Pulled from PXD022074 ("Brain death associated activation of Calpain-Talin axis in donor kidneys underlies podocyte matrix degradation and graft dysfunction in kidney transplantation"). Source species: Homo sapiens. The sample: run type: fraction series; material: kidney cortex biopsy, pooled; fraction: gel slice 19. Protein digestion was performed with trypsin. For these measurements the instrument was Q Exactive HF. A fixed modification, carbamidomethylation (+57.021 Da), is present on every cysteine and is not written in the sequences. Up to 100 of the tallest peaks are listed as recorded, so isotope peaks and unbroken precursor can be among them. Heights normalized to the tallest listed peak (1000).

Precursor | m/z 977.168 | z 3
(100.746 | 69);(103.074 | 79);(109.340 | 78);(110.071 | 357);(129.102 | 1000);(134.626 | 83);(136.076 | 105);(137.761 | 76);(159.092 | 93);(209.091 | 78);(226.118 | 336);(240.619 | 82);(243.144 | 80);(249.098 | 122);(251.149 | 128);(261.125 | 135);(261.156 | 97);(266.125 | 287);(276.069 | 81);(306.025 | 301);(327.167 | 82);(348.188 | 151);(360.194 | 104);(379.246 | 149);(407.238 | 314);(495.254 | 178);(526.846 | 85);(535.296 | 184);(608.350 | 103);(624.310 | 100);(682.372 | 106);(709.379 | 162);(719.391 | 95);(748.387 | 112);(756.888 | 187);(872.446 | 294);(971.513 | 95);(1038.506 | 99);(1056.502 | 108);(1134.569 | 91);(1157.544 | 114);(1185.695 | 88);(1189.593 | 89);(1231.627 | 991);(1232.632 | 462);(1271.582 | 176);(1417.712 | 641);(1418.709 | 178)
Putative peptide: GVLHQFSGTETNKIWPYVYTLFSNK (confidence 99%)
Mods: none
Formula: C138H201N33O38
Calculated mass: 2928.4810 Da
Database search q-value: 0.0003
Organism: Homo sapiens
Stretches of unproven order: G1-H4, S7-E10, K13-I14, N24-K25
Interpreted peaks: a2 = 129.102, y10 = 1231.627, y11 = 1417.712, y10 isotope = 1232.632, H immonium = 110.071, b4 = 407.238, y7 = 872.446, internal HQ = 266.125, b14(2+) = 756.888, b5 = 535.296, y4 = 495.254, y11 isotope = 1418.709, b12 = 1271.582, y6 = 709.379, y3 = 348.188, a4 = 379.246, internal LH = 251.149, b11 = 1157.544, b14-NH3(2+) = 748.387, b10 = 1056.502, b6 = 682.372, Y immonium = 136.076, y5 = 608.350, b10-H2O = 1038.506, y2 = 261.156, y8 = 971.513, W immonium = 159.092, y9 = 1134.569, y20-NH3(2+) = 1189.593, y2-H2O = 243.144